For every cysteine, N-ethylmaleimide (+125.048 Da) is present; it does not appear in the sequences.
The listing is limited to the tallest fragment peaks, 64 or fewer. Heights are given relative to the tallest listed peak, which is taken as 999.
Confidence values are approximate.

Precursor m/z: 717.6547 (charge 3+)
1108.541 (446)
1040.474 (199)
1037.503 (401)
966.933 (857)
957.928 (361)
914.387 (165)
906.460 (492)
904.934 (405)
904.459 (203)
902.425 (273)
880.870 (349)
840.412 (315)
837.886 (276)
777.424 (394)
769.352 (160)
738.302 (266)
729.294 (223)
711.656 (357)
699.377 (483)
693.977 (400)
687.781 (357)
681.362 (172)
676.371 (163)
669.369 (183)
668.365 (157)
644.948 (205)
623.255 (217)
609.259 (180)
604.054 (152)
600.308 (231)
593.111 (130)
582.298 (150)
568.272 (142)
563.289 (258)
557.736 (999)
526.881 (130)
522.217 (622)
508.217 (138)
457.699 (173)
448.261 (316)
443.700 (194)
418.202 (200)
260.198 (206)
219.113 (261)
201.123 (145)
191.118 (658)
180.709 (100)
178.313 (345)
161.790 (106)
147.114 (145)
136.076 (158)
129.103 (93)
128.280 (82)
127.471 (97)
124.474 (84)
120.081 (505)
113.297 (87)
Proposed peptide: AFEEHYHEAMETIDGMLK - confident, 99%
Modified residues: none | Elemental formula: C94H139N23O31S2 | Calculated monoisotopic mass: 2149.9449 Da | Explained intensity: 69% | Bonds covered: 16 of 17 | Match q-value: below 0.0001
Fragment annotation:
1108.541 (446) y10
1040.474 (199) y17++
1037.503 (401) y9
966.933 (857) y16++
957.928 (361) y16-H2O++
914.387 (165) b7
906.460 (492) y8
904.934 (405) ?
904.459 (203) ?
902.425 (273) y15++
880.870 (349) b15++
840.412 (315) ?
837.886 (276) y14++
777.424 (394) y7
769.352 (160) y13++
738.302 (266) b12++
729.294 (223) b12-H2O++
711.656 (357) precursor-H2O+++
699.377 (483) ?
693.977 (400) y17+++
687.781 (357) b11++
681.362 (172) ?
676.371 (163) y6
669.369 (183) ?
668.365 (157) ?
644.948 (205) ?
623.255 (217) b10++
609.259 (180) ?
604.054 (152) ?
600.308 (231) ?
593.111 (130) ?
582.298 (150) ?
568.272 (142) ?
563.289 (258) y5
557.736 (999) b9++
526.881 (130) ?
522.217 (622) b8++
508.217 (138) ?
457.699 (173) b7++
448.261 (316) y4
443.700 (194) ?
418.202 (200) ?
260.198 (206) y2
219.113 (261) b2
201.123 (145) ?
191.118 (658) a2
180.709 (100) ?
178.313 (345) ?
161.790 (106) ?
147.114 (145) y1
136.076 (158) Y immonium
129.103 (93) y1-H2O
128.280 (82) ?
127.471 (97) ?
124.474 (84) ?
120.081 (505) F immonium
113.297 (87) ?

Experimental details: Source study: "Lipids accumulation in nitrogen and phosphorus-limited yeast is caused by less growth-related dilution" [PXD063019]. The study covers Yarrowia lipolytica and Rhodotorula toruloides. Conditions of this sample: strain: IFO0880; material: cells; method: label-free data-dependent acquisition, Orbitrap Fusion Lumos. Enzyme used for proteolysis: trypsin. Fragmentation mode: HCD.